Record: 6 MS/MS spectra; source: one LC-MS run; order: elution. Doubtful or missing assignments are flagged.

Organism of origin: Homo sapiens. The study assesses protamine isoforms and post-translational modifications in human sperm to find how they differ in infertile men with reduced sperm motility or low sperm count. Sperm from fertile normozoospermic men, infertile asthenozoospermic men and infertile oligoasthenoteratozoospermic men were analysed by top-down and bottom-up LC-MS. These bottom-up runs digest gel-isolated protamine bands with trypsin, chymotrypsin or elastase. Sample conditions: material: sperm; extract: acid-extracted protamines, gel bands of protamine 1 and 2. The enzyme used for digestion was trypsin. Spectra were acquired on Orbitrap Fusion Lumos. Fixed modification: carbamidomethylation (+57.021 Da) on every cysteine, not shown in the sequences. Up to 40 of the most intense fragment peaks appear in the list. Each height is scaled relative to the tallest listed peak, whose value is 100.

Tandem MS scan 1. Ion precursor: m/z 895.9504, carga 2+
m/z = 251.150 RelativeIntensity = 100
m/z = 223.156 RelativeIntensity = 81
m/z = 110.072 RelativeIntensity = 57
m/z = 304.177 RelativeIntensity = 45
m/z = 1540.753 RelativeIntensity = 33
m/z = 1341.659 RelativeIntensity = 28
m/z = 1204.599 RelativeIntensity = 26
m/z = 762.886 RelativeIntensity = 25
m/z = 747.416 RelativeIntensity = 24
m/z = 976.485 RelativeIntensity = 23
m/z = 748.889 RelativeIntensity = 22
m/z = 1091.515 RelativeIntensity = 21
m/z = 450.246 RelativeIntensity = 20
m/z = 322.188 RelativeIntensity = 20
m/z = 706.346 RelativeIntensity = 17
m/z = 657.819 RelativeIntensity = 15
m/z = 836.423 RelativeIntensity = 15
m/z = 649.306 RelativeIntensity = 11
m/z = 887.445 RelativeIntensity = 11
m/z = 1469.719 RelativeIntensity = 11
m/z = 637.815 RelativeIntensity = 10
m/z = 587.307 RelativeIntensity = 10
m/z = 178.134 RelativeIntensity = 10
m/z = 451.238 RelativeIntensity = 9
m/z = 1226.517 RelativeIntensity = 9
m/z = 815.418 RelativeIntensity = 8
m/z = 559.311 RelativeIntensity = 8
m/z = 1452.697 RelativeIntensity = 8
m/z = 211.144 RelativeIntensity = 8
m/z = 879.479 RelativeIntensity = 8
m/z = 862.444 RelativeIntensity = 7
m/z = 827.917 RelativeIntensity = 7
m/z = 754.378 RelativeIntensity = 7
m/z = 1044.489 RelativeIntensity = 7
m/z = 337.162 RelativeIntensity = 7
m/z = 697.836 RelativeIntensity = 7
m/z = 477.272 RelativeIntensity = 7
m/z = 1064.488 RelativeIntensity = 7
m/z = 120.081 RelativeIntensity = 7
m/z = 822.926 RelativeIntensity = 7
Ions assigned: imm(H) at 110.07, imm(F) at 120.08, internal-PL at 211.14, a2 at 223.16, b2 at 251.15, b3-H2O at 304.18, b3 at 322.19, internal-AQH at 337.16, b4 at 450.25, y4 at 477.27, a5 at 559.31, b5 at 587.31, b11-NH3++ at 649.31, b11++ at 657.82, b12-NH3++ at 697.84, b12++ at 706.35, y6 at 747.42, b13-NH3++ at 754.38, b13++ at 762.89, b7 at 815.42, b14-NH3++ at 827.92, b14++ at 836.42, y7 at 862.44, precursor-NH3++ at 887.45, y8 at 976.49, b9 at 1044.49, y9 at 1091.52, y10 at 1204.60, y11 at 1341.66, y12-NH3 at 1452.70, y12 at 1469.72, y13 at 1540.75
Candidates, best first:
1) HLAQHLN(+0.98)NDRNPLFT - high, 99%
Formula: C78H119N25O24
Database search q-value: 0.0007

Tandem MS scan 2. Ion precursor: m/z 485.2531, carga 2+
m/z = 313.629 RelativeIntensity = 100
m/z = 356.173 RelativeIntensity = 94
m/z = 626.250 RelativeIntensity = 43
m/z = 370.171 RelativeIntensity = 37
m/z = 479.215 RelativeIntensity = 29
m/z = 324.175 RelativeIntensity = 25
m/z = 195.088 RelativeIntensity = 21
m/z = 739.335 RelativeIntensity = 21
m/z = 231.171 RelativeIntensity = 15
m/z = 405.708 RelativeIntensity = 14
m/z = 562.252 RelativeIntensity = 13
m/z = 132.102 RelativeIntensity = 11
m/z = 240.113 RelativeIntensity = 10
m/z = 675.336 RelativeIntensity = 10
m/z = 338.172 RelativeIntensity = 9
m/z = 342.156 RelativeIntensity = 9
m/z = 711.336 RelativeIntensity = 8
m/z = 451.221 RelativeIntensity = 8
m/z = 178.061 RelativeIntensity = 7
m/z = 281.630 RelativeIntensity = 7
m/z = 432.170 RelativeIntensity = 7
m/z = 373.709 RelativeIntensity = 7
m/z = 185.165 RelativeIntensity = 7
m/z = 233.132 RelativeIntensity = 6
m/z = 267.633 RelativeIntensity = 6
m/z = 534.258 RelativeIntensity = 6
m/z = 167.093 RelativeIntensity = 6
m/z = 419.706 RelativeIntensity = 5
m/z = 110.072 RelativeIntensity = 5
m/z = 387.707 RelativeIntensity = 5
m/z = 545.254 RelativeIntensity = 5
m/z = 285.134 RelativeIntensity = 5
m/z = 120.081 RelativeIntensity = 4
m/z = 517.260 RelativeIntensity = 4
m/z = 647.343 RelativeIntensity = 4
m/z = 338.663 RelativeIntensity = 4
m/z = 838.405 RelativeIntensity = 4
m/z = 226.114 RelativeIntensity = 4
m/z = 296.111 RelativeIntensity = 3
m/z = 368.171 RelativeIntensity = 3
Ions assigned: imm(H) at 110.07, imm(F) at 120.08, y1 at 132.10, a2 at 167.09, b2 at 195.09, y2 at 231.17, b4++ at 240.11, internal-HF at 285.13, b5++ at 313.63, b3 at 342.16, b6++ at 370.17, b7++ at 419.71, internal-FHM(+15.99) at 432.17, a4 at 451.22, b4 at 479.22, internal-FHM(+15.99)I at 545.25, b5-CH4SO at 562.25, b5 at 626.25, b6-CH4SO at 675.34, a6 at 711.34, b6 at 739.34, b7 at 838.41
Candidates, best first:
1) GHFHM(+15.99)IVI - high, 99%
Formula: C45H68N12O10S
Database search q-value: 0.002
Peptide ends: one end was not made by the enzyme

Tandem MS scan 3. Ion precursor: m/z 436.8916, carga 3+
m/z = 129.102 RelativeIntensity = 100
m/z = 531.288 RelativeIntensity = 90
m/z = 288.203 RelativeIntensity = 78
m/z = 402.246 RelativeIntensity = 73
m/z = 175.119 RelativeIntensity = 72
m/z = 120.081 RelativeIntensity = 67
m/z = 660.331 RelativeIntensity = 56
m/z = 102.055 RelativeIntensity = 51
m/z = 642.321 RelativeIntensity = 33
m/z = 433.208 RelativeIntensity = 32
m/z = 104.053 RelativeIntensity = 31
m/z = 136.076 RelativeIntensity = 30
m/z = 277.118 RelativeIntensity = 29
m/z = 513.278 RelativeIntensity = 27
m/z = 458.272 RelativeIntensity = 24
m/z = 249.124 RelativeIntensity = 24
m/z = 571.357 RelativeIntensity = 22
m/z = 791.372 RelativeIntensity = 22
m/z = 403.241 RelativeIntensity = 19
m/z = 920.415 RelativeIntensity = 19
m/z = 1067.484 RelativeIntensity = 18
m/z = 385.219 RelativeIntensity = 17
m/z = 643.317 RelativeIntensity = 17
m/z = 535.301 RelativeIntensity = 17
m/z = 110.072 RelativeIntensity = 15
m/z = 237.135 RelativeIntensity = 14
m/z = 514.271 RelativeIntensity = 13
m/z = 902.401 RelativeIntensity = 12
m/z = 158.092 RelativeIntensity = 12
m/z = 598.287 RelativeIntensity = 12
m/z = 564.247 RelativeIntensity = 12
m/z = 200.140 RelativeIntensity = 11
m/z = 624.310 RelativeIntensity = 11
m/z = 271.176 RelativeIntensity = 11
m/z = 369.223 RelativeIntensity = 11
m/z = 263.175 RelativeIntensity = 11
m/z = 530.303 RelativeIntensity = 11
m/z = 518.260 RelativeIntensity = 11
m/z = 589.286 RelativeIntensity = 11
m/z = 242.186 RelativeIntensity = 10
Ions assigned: imm(E) at 102.06, imm(M) at 104.05, imm(F) at 120.08, y1-NH3 at 158.09, y1 at 175.12, b2 at 242.19, internal-FE-CO at 249.12, y2-NH3 at 271.18, internal-FE at 277.12, y2 at 288.20, y3-NH3 at 385.22, y3 at 402.25, y4-H2O at 513.28, y4 at 531.29, y9-H2O++ at 589.29, y9++ at 598.29, y5-H2O at 642.32, y5 at 660.33, y6 at 791.37, y7-H2O at 902.40, y7 at 920.42, y8 at 1067.48
Candidates, best first:
1) IKFEMEQ(+0.98)NLR - fairly high, 90%
2) IKFEMEQN(+0.98)LR - very low, 5%
The doubt is over which residue is modified.
Formula: C57H93N15O18S
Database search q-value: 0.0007

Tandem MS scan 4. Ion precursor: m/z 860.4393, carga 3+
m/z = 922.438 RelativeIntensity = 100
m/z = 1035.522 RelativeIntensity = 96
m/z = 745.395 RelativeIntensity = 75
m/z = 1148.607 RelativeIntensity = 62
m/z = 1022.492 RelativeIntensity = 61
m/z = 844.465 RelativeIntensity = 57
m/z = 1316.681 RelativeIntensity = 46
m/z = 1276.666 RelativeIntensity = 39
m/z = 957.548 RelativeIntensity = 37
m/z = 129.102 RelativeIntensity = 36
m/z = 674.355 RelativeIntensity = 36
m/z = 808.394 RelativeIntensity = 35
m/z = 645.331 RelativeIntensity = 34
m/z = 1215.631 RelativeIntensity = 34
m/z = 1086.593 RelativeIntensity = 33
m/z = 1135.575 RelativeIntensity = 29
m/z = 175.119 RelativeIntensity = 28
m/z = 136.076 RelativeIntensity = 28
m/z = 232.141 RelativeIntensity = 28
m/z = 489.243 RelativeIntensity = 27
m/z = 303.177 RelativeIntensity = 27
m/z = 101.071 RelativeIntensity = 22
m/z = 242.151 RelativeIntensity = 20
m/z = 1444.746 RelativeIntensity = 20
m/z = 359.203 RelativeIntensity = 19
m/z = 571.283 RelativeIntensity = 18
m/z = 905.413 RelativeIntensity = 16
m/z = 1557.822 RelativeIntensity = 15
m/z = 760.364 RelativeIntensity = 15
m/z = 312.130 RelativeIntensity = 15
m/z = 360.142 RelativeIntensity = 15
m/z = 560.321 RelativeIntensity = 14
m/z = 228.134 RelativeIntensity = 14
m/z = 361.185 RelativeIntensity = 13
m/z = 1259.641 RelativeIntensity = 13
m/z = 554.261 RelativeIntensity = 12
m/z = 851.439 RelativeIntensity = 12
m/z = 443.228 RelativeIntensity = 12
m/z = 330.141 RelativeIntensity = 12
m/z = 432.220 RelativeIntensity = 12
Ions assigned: imm(Q) at 101.07, imm(Y) at 136.08, y1 at 175.12, internal-LQ at 242.15, y2 at 303.18, internal-QGGS at 330.14, internal-TEE at 360.14, y3 at 432.22, internal-ANKQ(+0.98) at 443.23, y4 at 560.32, y5 at 674.36, y6 at 745.40, b8 at 760.36, y7 at 844.47, b9-H2O at 905.41, y8 at 957.55, b10 at 1022.49, y9 at 1086.59, b11 at 1135.58, y10 at 1215.63, y11 at 1316.68, y12 at 1444.75, y13 at 1557.82
Candidates, best first:
1) KQGGSQSSYVLQTEELVANKQ(+0.98)QR - fairly high, 90%
2) KQGGSQSSYVLQTEELVANKQQ(+0.98)R - very low, 10%
The doubt is over which residue is modified.
Formula: C108H179N33O40
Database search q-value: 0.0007

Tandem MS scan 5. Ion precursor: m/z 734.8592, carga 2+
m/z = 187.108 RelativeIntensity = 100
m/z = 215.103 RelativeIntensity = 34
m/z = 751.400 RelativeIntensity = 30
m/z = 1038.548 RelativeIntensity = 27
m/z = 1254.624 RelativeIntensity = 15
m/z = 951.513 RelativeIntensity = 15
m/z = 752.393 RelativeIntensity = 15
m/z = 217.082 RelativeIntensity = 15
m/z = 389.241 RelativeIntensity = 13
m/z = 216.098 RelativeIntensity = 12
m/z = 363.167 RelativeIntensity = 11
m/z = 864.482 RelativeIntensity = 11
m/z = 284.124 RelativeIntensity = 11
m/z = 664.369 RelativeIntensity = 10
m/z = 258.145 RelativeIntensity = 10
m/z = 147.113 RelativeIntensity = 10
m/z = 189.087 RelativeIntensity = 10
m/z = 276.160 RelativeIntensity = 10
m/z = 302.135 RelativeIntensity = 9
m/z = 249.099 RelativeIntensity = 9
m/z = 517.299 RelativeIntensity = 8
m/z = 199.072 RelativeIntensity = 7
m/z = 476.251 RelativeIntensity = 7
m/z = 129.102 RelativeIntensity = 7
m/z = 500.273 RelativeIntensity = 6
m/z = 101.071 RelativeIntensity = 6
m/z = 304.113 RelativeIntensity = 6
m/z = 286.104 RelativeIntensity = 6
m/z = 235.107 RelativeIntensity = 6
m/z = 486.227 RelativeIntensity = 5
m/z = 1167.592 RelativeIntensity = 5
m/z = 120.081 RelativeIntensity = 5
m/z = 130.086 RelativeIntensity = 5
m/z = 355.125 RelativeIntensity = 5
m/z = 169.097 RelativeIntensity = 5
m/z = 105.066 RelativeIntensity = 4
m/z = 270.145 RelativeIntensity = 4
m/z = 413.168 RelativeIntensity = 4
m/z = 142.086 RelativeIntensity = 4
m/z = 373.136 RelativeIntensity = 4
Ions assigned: imm(Q) at 101.07, imm(F) at 120.08, y1-H2O at 129.10, y1-NH3 at 130.09, y1 at 147.11, a2 at 187.11, internal-SQ(+0.98)-CO at 189.09, internal-SQ(+0.98)-H2O at 199.07, b2 at 215.10, internal-SQ(+0.98) at 217.08, internal-SF at 235.11, y2-H2O at 258.15, b3-H2O at 284.12, internal-SQ(+0.98)S-H2O at 286.10, b3 at 302.14, internal-SQ(+0.98)S at 304.11, internal-SFQ at 363.17, y3 at 389.24, b4-H2O at 413.17, internal-ISFQ at 476.25, y4-NH3 at 500.27, y4 at 517.30, y5 at 664.37, y6 at 751.40, y7 at 864.48, y8 at 951.51, y9 at 1038.55, y10 at 1167.59, y11 at 1254.62
Candidates, best first:
1) DVSQ(+0.98)SSISFQIEK - high, 99%
Formula: C63H101N15O25
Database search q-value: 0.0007

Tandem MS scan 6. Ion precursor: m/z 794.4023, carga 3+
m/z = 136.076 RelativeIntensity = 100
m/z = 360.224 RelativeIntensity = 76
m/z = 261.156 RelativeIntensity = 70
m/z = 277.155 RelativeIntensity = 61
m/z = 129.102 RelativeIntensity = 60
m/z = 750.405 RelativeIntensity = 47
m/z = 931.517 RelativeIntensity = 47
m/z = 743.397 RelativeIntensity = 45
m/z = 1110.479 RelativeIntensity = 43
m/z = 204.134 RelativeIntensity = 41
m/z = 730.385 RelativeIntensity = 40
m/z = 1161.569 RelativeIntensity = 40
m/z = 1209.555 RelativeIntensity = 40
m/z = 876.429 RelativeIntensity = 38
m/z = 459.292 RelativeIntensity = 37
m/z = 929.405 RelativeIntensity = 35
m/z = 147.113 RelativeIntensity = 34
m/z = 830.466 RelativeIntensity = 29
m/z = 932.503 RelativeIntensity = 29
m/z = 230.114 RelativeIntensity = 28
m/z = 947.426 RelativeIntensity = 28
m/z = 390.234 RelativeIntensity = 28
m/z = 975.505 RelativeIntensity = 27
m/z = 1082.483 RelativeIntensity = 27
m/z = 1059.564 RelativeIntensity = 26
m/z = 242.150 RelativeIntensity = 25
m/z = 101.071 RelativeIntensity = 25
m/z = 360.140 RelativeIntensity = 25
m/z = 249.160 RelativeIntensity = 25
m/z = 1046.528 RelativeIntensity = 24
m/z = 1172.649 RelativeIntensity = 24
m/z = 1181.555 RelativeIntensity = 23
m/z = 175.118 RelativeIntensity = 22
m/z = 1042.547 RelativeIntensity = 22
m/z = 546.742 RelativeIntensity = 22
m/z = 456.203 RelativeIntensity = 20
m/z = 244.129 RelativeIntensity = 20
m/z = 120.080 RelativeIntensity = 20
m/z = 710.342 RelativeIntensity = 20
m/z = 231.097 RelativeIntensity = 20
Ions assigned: imm(Q) at 101.07, y1-H2O at 129.10, imm(Y) at 136.08, y1 at 147.11, internal-QT at 230.11, internal-TQ(+0.98) at 231.10, internal-LQ at 242.15, y2-NH3 at 244.13, y2 at 261.16, internal-TEE at 360.14, y3 at 360.22, y4 at 459.29, b11-H2O++ at 546.74, y7 at 830.47, b10-H2O at 929.41, y8 at 931.52, b10 at 947.43, y9-NH3 at 1042.55, y9 at 1059.56, a11 at 1082.48, b11 at 1110.48, y10 at 1172.65, a12 at 1181.56, b12 at 1209.56
Candidates, best first:
1) GRTQ(+0.98)GGSQSSYVLQTEELVVNK - low, 45%
2) GRTQGGSQ(+0.98)SSYVLQTEELVVNK - very low, 35%
The doubt is over which residue is modified.